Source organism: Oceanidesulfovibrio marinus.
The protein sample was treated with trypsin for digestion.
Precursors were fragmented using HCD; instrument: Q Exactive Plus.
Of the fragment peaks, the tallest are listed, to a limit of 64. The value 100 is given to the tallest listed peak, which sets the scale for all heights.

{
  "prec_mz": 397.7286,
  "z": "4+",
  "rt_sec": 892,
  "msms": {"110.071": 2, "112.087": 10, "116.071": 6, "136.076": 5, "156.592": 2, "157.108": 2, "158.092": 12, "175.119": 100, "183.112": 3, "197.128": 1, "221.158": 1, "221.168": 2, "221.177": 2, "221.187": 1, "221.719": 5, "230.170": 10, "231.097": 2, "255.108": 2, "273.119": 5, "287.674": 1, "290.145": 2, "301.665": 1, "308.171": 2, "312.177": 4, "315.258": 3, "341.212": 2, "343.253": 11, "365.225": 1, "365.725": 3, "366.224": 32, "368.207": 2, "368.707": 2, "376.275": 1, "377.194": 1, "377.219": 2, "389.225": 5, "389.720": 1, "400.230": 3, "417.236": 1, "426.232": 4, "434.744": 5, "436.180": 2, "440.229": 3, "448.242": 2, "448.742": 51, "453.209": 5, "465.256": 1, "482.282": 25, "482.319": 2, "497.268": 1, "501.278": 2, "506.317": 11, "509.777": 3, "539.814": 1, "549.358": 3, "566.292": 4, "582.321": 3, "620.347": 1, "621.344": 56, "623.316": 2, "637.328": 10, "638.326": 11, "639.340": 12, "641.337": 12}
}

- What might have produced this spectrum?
  * (tmt)-SPDRPNPIGLHR (0.95)

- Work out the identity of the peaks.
  175.119 y1, 312.177 y2, 156.592 y2++, 482.282 y4, 448.742 b6++, 497.268 b7++, 582.321 b9++, 157.108 y1-H2O, 158.092 y1-NH3, 465.256 y4-NH3, 440.229 b6-NH3++, 308.171 int GLH, 110.071 imm. H, 112.087 imm. R-NH3, 230.170 cleaved tag

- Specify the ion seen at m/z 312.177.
  m/z 312.177: y2, the last 2 residues (HR), charge 1+.

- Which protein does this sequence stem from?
  tRNA (N6-threonylcarbamoyladenosine(37)-N6)-methyltransferase TrmO (tsaA, A0A6P1ZH42), residues 87 to 98.

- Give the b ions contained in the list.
  b6, b7 and b9.